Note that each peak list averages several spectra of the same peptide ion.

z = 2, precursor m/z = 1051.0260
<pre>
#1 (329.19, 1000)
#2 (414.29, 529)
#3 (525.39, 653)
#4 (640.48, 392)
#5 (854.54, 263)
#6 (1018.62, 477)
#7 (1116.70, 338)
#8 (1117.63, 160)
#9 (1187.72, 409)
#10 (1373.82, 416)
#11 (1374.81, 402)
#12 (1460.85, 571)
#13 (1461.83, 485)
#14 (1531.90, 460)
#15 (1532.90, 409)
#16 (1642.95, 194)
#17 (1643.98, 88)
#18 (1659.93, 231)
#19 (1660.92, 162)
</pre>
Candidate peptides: {"AGAEIQASGEAVYVDDIPAPK": "high, 98%"}
Modified residues: none; Formula: C92H145N23O33; Calculated monoisotopic mass: 2100.0375 Da
What each peak is: b4 (329.19) | a5 (414.29) | y5 (525.39) | y6 (640.48) | y8 (854.54) | y10 (1116.70) | y10 isotope (1117.63) | y11 (1187.72) | y13 (1373.82) | y13 isotope (1374.81) | y14 (1460.85) | y15 (1531.90) | y15 isotope (1532.90) | y16-NH3 (1642.95) | y16-NH3 isotope (1643.98) | y16 (1659.93) | y16 isotope (1660.92)

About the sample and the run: The sample was sourced from Zea mays. Acquired with HCD fragmentation. Low-resolution MS/MS; allow 0.5 m/z on fragment masses.